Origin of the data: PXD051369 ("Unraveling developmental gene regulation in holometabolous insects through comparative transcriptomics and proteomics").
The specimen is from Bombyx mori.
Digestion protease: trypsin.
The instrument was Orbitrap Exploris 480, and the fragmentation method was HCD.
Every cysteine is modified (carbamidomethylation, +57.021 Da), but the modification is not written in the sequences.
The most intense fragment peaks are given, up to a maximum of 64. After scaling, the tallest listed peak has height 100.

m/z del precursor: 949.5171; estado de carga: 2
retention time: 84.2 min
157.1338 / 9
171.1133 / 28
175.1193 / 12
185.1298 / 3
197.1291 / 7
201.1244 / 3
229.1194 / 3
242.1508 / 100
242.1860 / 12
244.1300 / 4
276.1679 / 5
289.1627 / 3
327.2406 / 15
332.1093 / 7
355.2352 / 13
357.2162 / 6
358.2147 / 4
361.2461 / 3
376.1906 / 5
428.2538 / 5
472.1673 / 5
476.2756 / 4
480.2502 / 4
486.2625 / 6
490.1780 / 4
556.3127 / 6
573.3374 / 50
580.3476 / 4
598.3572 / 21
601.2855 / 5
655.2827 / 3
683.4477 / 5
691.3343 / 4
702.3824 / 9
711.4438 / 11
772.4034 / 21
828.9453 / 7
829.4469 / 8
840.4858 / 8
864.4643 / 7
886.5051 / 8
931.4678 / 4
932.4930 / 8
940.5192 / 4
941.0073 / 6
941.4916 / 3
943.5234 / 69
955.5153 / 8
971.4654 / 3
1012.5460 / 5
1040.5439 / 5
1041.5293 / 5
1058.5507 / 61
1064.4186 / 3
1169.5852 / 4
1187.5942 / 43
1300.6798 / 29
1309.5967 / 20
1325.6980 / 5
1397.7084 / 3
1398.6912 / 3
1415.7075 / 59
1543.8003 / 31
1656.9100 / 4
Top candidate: GIAIKDLEN(deam)GLAEPSITR
Estimated confidence: confident
Modified residues: deamidation on N9 | Precursor mass error: +2.1 ppm | Bonds covered: 13 of 17 | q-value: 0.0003 | Species: Bombyx mori | Precursor neutral mass: 1897.020 Da | Residues the ladder does not order: G1-I2, L11-A12, P14-I16
Ion assignments: 157.1338 (internal IA-CO) | 171.1133 (b2) | 175.1193 (y1) | 185.1298 (internal IA) | 201.1244 (internal SI) | 229.1194 (internal DL) | 242.1508 (b3) | 242.1860 (internal IK) | 244.1300 (internal KD) | 276.1679 (y2) | 327.2406 (a4) | 355.2352 (b4) | 357.2162 (internal IKD) | 428.2538 (internal AIKD) | 556.3127 (y5-NH3) | 573.3374 (y5) | 580.3476 (b6-H2O) | 598.3572 (b6) | 683.4477 (a7) | 702.3824 (y6) | 711.4438 (b7) | 772.4034 (y14^2) | 828.9453 (y15^2) | 829.4469 (y15^2 M+1) | 840.4858 (b8) | 864.4643 (y16^2) | 886.5051 (y8) | 940.5192 (precursor-H2O^2) | 941.0073 (precursor-NH3^2) | 943.5234 (y9) | 955.5153 (b9) | 1040.5439 (y10-H2O) | 1041.5293 (y10-NH3) | 1058.5507 (y10) | 1169.5852 (y11-H2O) | 1187.5942 (y11) | 1300.6798 (y12) | 1325.6980 (b13) | 1398.6912 (y13-NH3) | 1415.7075 (y13) | 1543.8003 (y14)